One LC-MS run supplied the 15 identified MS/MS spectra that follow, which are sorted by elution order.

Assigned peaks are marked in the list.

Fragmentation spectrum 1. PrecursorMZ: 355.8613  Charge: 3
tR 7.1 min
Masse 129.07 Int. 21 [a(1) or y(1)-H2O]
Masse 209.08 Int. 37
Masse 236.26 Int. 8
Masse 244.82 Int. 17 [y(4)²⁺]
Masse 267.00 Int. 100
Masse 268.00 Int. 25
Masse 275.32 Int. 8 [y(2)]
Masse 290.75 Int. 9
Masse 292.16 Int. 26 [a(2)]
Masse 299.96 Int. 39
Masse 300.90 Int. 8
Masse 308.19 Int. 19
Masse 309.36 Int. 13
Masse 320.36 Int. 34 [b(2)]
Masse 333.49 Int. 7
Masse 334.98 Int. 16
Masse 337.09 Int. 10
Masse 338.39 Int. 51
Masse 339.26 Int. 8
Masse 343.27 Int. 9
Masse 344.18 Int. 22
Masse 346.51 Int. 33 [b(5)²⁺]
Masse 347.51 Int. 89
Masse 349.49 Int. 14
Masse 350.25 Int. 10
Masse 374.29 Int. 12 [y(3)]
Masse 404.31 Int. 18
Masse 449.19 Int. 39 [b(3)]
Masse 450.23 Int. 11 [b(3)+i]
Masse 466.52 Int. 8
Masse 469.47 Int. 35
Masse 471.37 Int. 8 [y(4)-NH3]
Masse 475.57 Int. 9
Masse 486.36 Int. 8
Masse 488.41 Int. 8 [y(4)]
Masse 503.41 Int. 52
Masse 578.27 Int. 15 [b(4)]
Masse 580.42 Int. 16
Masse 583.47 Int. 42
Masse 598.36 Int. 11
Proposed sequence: RYEENVKK
Confidence in the match: firm, 98%
Calculated mass: 1064.5615 Da
Share of listed intensity explained: 25%
From protein: Cytidylate kinase (cmk, P38493)
Residues whose order the peaks leave open: R1-Y2

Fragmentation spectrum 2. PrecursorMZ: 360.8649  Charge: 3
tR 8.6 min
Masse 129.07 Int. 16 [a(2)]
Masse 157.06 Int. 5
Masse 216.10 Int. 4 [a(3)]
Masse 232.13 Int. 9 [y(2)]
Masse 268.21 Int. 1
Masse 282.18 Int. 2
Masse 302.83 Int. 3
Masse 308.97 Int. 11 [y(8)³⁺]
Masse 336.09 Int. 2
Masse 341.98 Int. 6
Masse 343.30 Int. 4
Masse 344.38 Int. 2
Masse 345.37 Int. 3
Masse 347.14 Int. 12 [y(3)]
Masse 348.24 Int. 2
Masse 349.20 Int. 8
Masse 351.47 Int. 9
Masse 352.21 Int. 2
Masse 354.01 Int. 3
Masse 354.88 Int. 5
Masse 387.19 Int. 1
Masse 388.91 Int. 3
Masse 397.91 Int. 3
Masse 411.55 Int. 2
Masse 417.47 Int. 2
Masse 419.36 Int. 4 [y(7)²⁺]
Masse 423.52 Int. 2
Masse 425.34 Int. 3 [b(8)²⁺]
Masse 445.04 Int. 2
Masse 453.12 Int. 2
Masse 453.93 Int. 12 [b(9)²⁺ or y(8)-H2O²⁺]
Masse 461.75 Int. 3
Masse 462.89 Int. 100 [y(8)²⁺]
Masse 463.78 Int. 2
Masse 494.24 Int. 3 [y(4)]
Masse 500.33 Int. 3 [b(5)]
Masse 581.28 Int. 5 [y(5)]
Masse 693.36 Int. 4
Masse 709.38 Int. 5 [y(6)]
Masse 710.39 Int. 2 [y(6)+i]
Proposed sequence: GVSKKSFDGR
Confidence in the match: firm, 99%
Calculated mass: 1079.5724 Da
Share of listed intensity explained: 69%
From protein: Large ribosomal subunit protein uL5 (rplE, P12877)
Residues whose order the peaks leave open: G1-V2, G9-R10

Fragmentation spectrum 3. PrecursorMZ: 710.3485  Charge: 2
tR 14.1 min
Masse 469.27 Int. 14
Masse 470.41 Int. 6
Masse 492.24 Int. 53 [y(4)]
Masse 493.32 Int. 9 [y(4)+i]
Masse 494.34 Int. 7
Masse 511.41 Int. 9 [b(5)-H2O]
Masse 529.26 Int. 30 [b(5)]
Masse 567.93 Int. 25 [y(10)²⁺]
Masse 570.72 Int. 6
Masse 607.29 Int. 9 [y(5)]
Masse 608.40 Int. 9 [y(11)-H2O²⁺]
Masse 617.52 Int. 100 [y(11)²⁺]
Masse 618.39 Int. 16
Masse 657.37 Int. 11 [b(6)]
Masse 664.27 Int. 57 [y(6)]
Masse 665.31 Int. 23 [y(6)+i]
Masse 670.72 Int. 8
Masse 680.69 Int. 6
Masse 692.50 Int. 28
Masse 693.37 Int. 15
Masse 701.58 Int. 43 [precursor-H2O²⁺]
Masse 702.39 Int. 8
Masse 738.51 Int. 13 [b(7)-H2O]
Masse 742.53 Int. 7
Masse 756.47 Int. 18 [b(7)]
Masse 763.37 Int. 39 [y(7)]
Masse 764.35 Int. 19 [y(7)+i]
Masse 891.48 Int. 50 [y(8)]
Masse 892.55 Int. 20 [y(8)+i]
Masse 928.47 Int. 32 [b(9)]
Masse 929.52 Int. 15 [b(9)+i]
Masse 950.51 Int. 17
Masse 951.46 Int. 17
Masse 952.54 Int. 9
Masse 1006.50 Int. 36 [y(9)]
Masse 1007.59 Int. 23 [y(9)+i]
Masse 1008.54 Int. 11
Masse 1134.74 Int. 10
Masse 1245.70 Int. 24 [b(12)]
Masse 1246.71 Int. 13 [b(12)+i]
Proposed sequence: GEVKDKVGDMADR
Confidence in the match: firm, 99%
Calculated mass: 1418.6824 Da
Share of listed intensity explained: 79%
From protein: Stress response protein CsbD (csbD, P70964)
Residues whose order the peaks leave open: G1-E2, M10-D12

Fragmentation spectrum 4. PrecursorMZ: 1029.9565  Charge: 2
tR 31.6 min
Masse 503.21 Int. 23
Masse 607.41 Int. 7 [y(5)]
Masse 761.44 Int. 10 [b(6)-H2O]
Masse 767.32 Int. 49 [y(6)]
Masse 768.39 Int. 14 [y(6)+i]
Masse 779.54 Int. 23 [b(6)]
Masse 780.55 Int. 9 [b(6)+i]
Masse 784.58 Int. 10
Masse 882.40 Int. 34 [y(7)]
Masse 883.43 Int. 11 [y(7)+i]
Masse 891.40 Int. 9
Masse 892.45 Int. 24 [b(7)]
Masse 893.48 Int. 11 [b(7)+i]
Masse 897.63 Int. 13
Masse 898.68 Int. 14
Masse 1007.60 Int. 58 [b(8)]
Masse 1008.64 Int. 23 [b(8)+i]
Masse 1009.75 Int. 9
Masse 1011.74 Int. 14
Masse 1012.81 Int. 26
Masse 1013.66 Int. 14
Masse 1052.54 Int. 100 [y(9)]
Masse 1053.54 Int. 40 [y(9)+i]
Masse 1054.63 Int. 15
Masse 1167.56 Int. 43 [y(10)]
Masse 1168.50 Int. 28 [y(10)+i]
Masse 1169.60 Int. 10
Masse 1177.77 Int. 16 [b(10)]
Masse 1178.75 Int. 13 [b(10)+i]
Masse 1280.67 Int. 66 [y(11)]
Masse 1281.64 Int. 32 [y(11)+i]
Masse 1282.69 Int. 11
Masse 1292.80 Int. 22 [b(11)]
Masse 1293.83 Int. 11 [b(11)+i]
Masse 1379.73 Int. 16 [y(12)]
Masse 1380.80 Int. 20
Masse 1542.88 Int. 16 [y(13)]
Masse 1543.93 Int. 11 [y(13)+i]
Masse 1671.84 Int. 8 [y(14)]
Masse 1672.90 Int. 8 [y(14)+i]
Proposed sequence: MKQEYVLDGLDC[Carbamidomethyl]SNC[Carbamidomethyl]AR
Confidence in the match: firm, 99%
Calculated mass: 2057.8969 Da
Share of listed intensity explained: 79%
Residues whose order the peaks leave open: M1-Q3, G9-L10, S13-R17

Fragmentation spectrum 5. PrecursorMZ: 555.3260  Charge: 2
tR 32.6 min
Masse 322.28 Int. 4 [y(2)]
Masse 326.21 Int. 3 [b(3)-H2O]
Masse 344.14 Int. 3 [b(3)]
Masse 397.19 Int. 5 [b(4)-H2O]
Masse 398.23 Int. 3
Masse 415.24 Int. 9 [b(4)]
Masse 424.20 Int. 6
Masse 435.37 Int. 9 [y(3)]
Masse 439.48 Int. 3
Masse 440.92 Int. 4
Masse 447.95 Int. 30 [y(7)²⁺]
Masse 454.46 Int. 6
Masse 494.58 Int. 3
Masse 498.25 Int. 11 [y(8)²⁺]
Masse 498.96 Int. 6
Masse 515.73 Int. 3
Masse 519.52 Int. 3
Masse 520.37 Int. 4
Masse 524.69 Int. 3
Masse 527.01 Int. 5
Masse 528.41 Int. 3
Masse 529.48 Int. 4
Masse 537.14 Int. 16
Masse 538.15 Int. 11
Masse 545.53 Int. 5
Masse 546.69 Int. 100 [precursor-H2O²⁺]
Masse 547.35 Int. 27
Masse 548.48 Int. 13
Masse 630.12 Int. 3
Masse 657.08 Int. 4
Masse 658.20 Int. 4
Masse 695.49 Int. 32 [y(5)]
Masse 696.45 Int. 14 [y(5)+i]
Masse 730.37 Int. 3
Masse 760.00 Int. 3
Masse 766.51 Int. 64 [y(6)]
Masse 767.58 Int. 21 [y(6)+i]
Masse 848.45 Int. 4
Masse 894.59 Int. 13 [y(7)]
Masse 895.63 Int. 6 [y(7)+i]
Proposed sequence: NTKAFILFR
Confidence in the match: firm, 99%
Calculated mass: 1108.6393 Da
Share of listed intensity explained: 69%
From protein: DNA-entry nuclease inhibitor (nin, P12669)
Residues whose order the peaks leave open: F5-I6, F8-R9

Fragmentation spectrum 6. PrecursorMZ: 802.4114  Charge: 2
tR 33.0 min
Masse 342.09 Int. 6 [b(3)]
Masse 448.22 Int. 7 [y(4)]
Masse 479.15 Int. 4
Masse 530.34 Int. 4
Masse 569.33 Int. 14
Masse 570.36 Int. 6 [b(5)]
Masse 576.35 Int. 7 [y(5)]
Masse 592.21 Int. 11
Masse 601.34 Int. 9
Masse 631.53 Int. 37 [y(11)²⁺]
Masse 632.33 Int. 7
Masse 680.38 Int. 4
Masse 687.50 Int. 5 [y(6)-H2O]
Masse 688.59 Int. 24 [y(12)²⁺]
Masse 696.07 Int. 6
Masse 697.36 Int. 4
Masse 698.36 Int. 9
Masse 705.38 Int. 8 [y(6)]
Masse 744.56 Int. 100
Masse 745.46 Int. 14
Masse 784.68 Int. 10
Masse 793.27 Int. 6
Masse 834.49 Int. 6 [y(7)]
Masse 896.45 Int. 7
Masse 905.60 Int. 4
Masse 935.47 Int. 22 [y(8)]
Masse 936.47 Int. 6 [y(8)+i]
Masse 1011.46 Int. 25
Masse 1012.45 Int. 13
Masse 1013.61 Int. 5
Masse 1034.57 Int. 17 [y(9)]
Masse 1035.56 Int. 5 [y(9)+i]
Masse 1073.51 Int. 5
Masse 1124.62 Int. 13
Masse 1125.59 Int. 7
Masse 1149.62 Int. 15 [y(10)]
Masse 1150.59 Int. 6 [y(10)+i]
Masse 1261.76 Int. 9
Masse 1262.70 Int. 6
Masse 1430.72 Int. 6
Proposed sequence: VELLDVTEEKGTDR
Confidence in the match: firm, 99%
Calculated mass: 1602.8101 Da
Share of listed intensity explained: 37%
From protein: Flagellar motor switch phosphatase FliY (fliY, P24073)
Residues whose order the peaks leave open: V1-E2, G11-R14

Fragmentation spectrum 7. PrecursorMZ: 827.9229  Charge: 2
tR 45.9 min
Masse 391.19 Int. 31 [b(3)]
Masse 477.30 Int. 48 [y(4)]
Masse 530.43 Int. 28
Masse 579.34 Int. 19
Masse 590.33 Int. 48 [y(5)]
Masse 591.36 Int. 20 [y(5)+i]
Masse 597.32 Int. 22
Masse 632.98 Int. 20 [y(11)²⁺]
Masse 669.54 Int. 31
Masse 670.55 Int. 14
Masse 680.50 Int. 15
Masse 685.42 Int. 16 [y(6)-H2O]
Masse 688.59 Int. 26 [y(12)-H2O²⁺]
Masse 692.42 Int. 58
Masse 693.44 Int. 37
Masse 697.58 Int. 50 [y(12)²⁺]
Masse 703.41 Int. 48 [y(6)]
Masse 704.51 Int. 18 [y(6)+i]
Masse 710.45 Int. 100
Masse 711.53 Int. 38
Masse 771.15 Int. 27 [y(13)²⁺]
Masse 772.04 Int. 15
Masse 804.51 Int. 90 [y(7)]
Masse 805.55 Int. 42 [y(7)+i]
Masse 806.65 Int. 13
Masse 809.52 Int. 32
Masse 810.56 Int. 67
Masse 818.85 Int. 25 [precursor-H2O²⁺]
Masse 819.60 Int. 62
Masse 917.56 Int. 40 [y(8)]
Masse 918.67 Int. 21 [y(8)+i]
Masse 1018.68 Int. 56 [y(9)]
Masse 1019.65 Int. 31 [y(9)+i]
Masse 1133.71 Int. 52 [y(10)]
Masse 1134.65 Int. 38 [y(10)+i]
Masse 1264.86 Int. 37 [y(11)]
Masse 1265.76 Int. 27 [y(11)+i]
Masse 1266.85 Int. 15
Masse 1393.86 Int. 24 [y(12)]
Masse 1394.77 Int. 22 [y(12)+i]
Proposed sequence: NFEMDTLTLLSSKR
Confidence in the match: firm, 99%
Calculated mass: 1653.8396 Da
Share of listed intensity explained: 60%
From protein: Aspartate-semialdehyde dehydrogenase (asd, Q04797)
Residues whose order the peaks leave open: S11-R14

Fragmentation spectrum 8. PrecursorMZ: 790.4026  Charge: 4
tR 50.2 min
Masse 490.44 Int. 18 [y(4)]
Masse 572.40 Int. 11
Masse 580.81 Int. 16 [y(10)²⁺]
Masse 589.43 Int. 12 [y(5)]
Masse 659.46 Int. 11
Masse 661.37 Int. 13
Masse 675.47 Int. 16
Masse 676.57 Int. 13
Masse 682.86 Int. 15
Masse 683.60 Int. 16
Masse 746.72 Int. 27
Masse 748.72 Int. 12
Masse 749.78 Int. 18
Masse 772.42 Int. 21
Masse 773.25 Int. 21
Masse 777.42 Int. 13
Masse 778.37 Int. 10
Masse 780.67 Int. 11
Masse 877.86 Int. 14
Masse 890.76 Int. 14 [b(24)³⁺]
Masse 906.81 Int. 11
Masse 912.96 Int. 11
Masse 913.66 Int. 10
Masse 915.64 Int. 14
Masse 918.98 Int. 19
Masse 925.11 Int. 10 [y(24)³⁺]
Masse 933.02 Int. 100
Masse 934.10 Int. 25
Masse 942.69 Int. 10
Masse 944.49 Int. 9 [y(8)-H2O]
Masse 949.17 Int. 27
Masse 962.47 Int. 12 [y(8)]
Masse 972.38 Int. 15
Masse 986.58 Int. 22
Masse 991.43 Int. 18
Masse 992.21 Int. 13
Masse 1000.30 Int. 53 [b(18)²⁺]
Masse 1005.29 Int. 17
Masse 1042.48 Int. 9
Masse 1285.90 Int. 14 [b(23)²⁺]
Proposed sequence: GEEAFISYPHSPVKVMIIPTDEEVMIAR
Confidence in the match: good, 90%
Calculated mass: 3157.5828 Da
Share of listed intensity explained: 22%
From protein: Acetate kinase (ackA, P37877)
Residues whose order the peaks leave open: G1-A4, F5-I18, P19-T20, D21-E23, M25-R28

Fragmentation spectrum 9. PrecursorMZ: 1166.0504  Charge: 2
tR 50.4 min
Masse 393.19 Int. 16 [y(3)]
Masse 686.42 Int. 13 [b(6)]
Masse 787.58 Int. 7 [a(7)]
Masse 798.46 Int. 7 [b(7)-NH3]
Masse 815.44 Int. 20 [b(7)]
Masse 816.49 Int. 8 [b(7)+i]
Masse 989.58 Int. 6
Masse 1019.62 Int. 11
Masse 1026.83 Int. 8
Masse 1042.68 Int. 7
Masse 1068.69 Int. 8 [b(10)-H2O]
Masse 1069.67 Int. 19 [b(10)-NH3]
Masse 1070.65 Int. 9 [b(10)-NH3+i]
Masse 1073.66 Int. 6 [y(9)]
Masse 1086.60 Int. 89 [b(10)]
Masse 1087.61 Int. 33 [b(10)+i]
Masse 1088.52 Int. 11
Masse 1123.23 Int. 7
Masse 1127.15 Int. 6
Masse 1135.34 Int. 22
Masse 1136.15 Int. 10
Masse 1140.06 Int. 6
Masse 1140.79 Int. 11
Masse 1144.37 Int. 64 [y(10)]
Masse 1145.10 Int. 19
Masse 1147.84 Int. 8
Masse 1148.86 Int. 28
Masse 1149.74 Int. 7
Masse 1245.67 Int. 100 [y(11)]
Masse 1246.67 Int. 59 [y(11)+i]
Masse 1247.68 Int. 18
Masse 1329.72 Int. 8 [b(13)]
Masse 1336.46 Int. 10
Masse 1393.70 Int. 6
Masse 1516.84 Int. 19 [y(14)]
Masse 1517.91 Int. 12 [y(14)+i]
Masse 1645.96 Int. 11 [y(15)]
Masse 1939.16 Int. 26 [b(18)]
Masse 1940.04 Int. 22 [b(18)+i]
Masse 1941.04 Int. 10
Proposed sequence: RTTTPEEVGDTAAFLFSDMSR
Confidence in the match: good, 90%
Calculated mass: 2330.0849 Da
Share of listed intensity explained: 73%
From protein: Enoyl-[acyl-carrier-protein] reductase [NADH] FabI (fabI, P54616)
Residues whose order the peaks leave open: R1-E6, V8-D10, F14-D18, M19-R21

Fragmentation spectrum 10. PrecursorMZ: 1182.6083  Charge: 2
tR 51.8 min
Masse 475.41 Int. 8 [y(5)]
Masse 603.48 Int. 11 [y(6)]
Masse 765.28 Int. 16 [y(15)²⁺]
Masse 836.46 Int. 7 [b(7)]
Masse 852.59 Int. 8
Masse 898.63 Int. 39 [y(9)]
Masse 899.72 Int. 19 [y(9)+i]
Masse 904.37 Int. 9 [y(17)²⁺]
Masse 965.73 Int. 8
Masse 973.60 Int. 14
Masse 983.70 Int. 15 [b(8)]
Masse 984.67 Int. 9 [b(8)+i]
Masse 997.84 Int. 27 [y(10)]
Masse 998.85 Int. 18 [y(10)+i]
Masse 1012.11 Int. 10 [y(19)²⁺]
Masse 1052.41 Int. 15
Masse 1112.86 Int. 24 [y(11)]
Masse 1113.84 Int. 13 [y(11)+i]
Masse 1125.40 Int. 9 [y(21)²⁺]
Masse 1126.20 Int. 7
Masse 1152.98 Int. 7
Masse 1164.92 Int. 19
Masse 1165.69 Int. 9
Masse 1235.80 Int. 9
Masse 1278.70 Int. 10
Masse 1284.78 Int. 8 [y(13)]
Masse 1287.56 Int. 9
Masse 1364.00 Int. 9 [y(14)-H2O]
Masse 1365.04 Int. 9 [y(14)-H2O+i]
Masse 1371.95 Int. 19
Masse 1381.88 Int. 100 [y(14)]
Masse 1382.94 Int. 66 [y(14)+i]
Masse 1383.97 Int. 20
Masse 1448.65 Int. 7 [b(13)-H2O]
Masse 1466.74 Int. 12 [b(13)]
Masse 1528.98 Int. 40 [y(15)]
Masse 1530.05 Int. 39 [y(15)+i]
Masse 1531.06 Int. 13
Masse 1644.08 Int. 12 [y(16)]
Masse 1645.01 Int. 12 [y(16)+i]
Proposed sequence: DLLSEYDFPGDDVPVVKGSALK
Confidence in the match: firm, 99%
Calculated mass: 2363.1897 Da
Share of listed intensity explained: 77%
From protein: Elongation factor Tu (tuf, P33166)
Residues whose order the peaks leave open: S4-E5, G10-D11, P14-V16, G18-K22

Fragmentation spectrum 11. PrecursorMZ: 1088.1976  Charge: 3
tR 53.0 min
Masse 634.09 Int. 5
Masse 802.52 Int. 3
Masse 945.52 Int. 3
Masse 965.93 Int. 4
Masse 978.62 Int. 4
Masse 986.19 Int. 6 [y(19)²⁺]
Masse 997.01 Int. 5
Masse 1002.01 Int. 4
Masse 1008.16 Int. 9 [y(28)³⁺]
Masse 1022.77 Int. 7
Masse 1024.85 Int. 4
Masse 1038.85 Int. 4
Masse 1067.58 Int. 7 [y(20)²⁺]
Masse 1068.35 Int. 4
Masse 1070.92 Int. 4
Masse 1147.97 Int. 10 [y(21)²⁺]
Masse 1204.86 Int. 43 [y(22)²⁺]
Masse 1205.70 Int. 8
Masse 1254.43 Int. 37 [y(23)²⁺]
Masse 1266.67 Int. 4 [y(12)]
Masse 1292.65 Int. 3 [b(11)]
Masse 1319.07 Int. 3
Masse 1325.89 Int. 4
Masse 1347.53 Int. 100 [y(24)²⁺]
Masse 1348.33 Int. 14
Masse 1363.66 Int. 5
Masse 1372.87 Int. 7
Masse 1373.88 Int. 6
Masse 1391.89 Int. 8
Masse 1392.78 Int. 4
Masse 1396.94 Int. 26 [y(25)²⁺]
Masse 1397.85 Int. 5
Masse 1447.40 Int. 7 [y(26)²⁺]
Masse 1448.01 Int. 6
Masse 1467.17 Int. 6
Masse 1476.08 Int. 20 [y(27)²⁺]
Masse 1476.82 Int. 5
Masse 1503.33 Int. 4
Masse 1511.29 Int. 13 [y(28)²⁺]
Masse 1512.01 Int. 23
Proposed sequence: LQAGTVWVNC[Carbamidomethyl]YNVFDAASPFGGYKQSGLGR
Confidence in the match: good, 90%
Calculated mass: 3261.5666 Da
Share of listed intensity explained: 64%
From protein: Putative aldehyde dehydrogenase DhaS (dhaS, O34660)
Residues whose order the peaks leave open: L1-Q2, N12-S18, P19-R30

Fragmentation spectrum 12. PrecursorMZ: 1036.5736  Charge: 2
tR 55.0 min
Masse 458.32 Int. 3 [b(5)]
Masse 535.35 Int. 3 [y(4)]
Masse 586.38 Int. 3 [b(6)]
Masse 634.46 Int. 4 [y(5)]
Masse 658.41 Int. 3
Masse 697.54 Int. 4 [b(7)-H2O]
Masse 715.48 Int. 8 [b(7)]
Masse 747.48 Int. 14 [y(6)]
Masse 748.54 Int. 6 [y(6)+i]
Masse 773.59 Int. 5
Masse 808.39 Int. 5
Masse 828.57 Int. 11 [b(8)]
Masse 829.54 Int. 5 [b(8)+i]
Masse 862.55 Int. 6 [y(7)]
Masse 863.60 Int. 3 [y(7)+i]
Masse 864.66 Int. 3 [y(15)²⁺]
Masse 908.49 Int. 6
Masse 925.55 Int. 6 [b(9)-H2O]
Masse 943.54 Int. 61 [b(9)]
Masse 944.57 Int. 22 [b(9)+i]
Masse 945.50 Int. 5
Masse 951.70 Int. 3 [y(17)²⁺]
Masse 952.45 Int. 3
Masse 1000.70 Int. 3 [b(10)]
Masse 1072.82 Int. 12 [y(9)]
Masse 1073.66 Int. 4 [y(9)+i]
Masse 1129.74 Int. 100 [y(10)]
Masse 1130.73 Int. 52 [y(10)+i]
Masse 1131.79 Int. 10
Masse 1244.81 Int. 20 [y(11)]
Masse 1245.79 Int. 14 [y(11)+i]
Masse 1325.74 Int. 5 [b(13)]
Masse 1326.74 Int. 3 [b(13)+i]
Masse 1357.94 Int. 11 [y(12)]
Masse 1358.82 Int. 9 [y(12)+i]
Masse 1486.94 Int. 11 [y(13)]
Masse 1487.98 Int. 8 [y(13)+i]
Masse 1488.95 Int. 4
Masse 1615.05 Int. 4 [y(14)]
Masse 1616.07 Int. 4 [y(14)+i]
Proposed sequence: AVSSLKEIDGPIDIVNVFR
Confidence in the match: firm, 99%
Calculated mass: 2071.1314 Da
Share of listed intensity explained: 91%
From protein: Uncharacterized protein YneT (yneT, Q45065)
Residues whose order the peaks leave open: A1-V2, P11-I12, N16-R19

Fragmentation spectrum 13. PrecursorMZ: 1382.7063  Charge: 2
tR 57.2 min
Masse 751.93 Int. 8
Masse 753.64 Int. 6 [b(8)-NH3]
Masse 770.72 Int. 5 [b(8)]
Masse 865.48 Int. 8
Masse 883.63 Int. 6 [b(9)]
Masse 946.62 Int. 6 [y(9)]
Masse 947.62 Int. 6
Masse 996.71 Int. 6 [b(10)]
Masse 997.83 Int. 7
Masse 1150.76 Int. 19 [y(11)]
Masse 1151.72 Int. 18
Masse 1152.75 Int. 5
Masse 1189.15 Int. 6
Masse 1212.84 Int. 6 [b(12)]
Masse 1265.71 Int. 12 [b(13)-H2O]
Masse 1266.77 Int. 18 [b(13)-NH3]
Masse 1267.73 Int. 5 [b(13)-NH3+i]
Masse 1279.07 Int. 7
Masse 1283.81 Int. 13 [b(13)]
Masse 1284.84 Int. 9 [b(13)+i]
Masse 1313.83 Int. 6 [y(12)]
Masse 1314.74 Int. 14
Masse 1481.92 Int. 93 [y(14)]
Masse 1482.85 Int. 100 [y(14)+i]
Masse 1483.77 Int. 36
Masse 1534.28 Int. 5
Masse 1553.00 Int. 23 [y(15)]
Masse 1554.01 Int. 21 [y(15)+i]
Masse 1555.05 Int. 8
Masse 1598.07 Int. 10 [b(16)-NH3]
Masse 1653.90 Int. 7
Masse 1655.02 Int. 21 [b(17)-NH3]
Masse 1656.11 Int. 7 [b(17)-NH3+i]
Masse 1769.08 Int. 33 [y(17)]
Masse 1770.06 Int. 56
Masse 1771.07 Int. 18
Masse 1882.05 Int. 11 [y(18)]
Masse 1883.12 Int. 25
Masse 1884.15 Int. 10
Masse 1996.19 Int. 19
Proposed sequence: AALDQGITLIDTAPAYGFGQSEEIVGK
Confidence in the match: good, 90%
Calculated mass: 2763.3967 Da
Share of listed intensity explained: 62%
From protein: Aldo-keto reductase YhdN (yhdN, P80874)
Residues whose order the peaks leave open: A1-T8, D11-T12, P14-A15, G17-F18, G19-K27

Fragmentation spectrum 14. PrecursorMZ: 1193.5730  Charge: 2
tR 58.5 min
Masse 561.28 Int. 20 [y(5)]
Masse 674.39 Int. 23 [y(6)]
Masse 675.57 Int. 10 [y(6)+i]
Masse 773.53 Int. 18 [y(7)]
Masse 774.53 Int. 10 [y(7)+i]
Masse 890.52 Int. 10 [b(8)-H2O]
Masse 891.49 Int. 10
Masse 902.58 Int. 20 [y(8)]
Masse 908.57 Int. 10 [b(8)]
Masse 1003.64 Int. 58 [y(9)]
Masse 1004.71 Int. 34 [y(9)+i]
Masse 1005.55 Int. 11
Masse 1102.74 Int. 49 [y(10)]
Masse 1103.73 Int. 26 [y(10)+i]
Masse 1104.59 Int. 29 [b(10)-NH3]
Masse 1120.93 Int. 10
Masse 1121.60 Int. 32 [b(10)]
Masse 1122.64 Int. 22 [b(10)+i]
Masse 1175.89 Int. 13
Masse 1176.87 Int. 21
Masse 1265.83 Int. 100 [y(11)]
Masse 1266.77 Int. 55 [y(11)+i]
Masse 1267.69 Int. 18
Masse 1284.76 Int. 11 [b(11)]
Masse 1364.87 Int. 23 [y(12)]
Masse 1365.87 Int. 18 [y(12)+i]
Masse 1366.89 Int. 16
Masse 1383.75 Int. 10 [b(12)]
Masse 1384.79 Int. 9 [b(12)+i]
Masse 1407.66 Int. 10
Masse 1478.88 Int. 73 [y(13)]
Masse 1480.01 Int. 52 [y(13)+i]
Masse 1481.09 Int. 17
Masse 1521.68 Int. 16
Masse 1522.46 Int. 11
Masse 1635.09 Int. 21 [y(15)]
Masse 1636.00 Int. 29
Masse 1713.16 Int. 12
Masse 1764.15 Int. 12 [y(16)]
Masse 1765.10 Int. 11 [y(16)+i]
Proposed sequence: SYENEEGVNVYVTEVLADTVR
Confidence in the match: firm, 99%
Calculated mass: 2385.1336 Da
Share of listed intensity explained: 80%
From protein: Single-stranded DNA-binding protein B (ssbB, C0SPB6)
Residues whose order the peaks leave open: S1-E5, G7-V8, A17-R21

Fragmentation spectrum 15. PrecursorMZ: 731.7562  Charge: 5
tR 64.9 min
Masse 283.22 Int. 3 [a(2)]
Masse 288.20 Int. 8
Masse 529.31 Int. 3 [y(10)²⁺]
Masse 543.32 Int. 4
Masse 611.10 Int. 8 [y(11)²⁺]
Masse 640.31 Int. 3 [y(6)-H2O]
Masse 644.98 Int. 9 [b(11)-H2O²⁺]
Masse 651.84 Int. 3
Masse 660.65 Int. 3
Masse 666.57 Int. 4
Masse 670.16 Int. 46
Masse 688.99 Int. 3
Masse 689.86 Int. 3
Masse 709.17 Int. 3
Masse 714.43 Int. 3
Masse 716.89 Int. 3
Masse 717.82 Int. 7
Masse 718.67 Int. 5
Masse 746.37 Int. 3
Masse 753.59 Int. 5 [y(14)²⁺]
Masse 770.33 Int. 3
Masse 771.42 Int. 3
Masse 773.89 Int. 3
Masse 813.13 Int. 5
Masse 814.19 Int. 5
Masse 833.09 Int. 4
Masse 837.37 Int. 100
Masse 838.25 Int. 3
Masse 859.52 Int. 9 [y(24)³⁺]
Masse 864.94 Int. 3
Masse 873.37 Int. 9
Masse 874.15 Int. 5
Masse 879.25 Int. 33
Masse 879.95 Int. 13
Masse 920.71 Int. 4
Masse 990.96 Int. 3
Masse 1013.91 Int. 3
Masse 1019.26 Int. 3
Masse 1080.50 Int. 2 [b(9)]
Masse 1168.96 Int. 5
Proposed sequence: FYPGEEKNDPELAKAFAELADVYVNDAFGAAHR
Confidence in the match: good, 90%
Calculated mass: 3653.7427 Da
Share of listed intensity explained: 12%
From protein: Phosphoglycerate kinase (pgk, P40924)
Residues whose order the peaks leave open: F1-D9, P10-L19, A20-V22, V24-R33

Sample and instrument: Sampled organism(s): Bacillus subtilis subsp. subtilis str. 168. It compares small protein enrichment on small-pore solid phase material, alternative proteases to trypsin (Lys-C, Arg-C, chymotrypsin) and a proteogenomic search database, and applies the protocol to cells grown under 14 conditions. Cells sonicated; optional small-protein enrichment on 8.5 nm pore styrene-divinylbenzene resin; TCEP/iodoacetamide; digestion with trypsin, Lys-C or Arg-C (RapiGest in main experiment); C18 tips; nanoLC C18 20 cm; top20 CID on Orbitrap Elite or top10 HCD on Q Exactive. Sample details: strain: 168 trp+; material: cells (intracellular proteins); extract: Arg-C digest; method: LTQ Orbitrap Elite, CID. Protein cleavage by trypsin. Fragmentation: CID. Low-resolution MS/MS; allow 0.5 m/z on fragment masses.